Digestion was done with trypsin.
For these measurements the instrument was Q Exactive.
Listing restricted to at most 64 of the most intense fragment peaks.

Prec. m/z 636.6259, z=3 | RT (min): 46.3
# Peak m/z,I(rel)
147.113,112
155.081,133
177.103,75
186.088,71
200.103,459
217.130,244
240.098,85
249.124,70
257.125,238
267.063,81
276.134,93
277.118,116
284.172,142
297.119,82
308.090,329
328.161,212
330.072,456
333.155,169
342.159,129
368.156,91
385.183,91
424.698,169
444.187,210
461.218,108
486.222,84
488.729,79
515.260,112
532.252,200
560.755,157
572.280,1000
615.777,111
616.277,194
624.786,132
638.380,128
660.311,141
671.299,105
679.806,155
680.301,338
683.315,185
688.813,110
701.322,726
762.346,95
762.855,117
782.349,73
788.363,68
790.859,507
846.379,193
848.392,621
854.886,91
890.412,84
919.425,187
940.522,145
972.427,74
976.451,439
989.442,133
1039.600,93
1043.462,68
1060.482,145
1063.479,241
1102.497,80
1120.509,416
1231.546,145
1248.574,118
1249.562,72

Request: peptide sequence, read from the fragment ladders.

With a charge of 3+, the precursor at m/z 636.6259 amounts to 1906.856 Da as a neutral molecule.

y ions in order from the C-terminus, measured from water plus a proton (19.018):
y1 147.113: +128.095 = K
y2 284.172: +137.059 = H
y 515.260: +231.088 = an unresolved gap
y 572.280: +57.020 = G
y 701.322: +129.042 = possibly E
y 848.392: +147.070 = F
y 919.425: +71.033 = A
y 976.451: +57.026 = G
y 1063.479: +87.028 = S
y 1120.509: +57.030 = G
y 1248.574: +128.065 = Q
From the last y ion to the intact peptide (MH+): 659.29 = an unresolved gap

The b ladder begins at 1.007 (a proton) and is read from the N-terminus:
b 200.103: +199.096 = maybe A + Q; order not shown
b 328.161: +128.058 = Q
b 385.183: +57.022 = G
b 532.252: +147.069 = F
b 660.311: +128.059 = Q
b 788.363: +128.052 = Q
b 989.442: +201.079 = maybe N + S; order not shown
b 1060.482: +71.040 = A

From these steps alone: <199.096>QGFQQGSGAF<129.042>G<231.088>HK.

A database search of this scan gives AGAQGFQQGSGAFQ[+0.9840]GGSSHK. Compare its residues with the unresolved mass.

- AGA: calculated 199.096, observed 199.096
- Q[+0.9840]: calculated 129.043, observed 129.042
- GSS: calculated 231.086, observed 231.088
Whole peptide: calculated 1906.856 Da, measured 1906.856.

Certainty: 99%
Fragment ions: 147.11 is y1, 284.17 is y2, 515.26 is y5, 572.28 is y6, 701.32 is y7, 848.39 is y8, 424.70 is y8²⁺, 919.43 is y9, 976.45 is y10, 488.73 is y10²⁺, 1063.48 is y11, 1120.51 is y12, 560.76 is y12²⁺, 1248.57 is y13, 624.79 is y13²⁺, 688.81 is y14²⁺, 762.35 is y15²⁺, 790.86 is y16²⁺, 854.89 is y17²⁺, 890.41 is y18²⁺, 200.10 is b3, 328.16 is b4, 385.18 is b5, 532.25 is b6, 660.31 is b7, 788.36 is b8, 989.44 is b11, 1060.48 is b12, 177.10 is y3-H2O²⁺, 249.12 is y5-H2O²⁺, 683.32 is y7-H2O, 342.16 is y7-H2O²⁺, 1102.50 is y12-H2O, 1231.55 is y13-NH3, 615.78 is y13-H2O²⁺, 616.28 is y13-NH3²⁺, 679.81 is y14-H2O²⁺, 680.30 is y14-NH3²⁺, 782.35 is y16-NH3²⁺, 846.38 is y17-NH3²⁺, 368.16 is b5-NH3, 972.43 is b11-NH3, 1043.46 is b12-NH3, 186.09 is int. QG, 257.13 is int. QQ, 276.13 is int. FQ, 277.12 is int. FQ[+0.9840], 333.16 is int. QGF, 461.22 is int. QGFQ